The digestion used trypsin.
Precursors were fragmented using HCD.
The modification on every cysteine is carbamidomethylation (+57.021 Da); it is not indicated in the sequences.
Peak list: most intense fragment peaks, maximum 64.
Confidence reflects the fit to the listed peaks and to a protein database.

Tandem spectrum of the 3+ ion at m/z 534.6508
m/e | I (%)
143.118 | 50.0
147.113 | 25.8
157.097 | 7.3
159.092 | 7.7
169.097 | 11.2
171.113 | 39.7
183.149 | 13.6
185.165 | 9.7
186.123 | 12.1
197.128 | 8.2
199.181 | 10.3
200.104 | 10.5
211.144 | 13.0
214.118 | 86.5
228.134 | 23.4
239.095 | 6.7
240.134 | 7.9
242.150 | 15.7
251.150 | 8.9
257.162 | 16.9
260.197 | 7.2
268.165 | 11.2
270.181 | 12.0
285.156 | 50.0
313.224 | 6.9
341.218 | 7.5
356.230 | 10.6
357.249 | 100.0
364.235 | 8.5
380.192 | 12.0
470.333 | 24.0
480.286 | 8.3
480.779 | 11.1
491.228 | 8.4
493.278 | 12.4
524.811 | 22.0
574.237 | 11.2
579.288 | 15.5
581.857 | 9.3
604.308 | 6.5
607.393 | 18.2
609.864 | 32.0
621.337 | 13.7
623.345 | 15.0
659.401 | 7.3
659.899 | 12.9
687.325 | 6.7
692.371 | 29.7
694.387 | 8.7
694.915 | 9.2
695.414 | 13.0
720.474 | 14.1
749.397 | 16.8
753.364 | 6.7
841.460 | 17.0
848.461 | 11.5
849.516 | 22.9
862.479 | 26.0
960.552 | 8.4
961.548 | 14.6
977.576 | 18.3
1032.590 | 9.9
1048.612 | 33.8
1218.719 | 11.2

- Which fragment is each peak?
  147.113 → y1 +K
260.197 → y2 +I
357.249 → y3 +P
470.333 → y4 +I
607.393 → y5 +H
720.474 → y6 +L
849.516 → y7 +E
977.576 → y8 +Q
1048.612 → y9 +A
524.811 → y9²⁺
1218.719 → y11 +GL
609.864 → y11²⁺
659.401 → y12²⁺ +V
694.915 → y13²⁺ +A
214.118 → b3 +GGV
285.156 → b4 +A
623.345 → b13²⁺
960.552 → y8-NH3
480.286 → y8-H2O²⁺
480.779 → y8-NH3²⁺
186.123 → a3
257.162 → a4
143.118 → internal VA-CO
157.097 → internal GV
171.113 → internal VA
183.149 → internal IP-CO
200.104 → internal AQ
211.144 → internal IP
228.134 → internal GVA
242.150 → internal GLA
251.150 → internal LH
270.181 → internal VAV
341.218 → internal AVGL
364.235 → internal LHI
380.192 → internal ELH
493.278 → internal ELHI
695.414 → y13²⁺ isotope

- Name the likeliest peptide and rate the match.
  GGVAVGLAQELHIPIK
Certainty: firm

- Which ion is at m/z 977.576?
  The annotation at m/z 977.576 is y8, which stands for the last 8 residues (QELHIPIK), charge 1+.

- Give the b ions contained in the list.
  b3, b4 and b13.